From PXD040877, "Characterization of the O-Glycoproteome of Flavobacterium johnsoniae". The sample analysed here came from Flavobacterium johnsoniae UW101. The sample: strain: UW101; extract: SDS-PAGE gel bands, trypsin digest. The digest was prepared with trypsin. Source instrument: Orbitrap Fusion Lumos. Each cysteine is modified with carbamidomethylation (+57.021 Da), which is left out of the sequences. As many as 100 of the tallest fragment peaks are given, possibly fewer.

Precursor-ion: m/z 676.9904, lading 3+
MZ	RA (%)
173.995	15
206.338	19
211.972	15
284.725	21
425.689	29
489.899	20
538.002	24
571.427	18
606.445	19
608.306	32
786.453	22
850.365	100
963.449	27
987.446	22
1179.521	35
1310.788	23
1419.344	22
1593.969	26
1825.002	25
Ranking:
1. TGYREQDLTDNKVQSM(ox)K 0.90
Chemical formula: C83H137N25O32S
Calculated monoisotopic mass: 2027.9582 Da
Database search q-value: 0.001
Organism: Flavobacterium johnsoniae
Precursor neutral mass: 2027.949 Da
Residues whose order the peaks leave open: T1-D7, T9-D10, N11-K12, V13-K17
Fragment matches: 425.689 -> b7^2 | 608.306 -> y5 | 850.365 -> b7 | 963.449 -> b8 | 1179.521 -> b10